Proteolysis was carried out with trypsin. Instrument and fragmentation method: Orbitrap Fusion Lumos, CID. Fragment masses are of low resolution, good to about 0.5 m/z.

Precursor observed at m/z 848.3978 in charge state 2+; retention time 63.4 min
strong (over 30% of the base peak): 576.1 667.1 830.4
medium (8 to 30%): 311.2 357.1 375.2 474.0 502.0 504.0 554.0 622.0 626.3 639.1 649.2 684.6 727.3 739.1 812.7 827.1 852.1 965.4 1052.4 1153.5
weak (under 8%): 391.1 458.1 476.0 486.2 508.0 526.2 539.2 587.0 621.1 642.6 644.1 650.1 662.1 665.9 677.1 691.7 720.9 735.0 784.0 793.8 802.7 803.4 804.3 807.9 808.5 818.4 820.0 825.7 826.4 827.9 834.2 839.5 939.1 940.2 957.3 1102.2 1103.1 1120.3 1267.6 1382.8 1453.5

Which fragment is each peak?
375.2 = y2 +C[+125.0477]K; 576.1 = y5 +GGS; 739.1 = y6 +Y; 852.1 = y7 +L; 965.4 = y8 +I; 1052.4 = y9 +S; 1153.5 = y10 +T; 1267.6 = y11 +N; 691.7 = y12(2+) +D; 1453.5 = y13 +A; 727.3 = y13(2+); 644.1 = b6; 957.3 = b9 +SIL; 1120.3 = b10 +Y; 357.1 = y2-H2O; 502.0 = y4-NH3; 834.2 = y7-H2O; 526.2 = b5-NH3; 626.3 = b6-H2O; 826.4 = b8-H2O; 827.1 = b8-NH3; 827.9 = b8-NH3 iso1

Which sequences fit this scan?
  EIADNTSILYGGSC[+125.0477]K (confidence 99%)

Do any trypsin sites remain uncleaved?
No missed sites.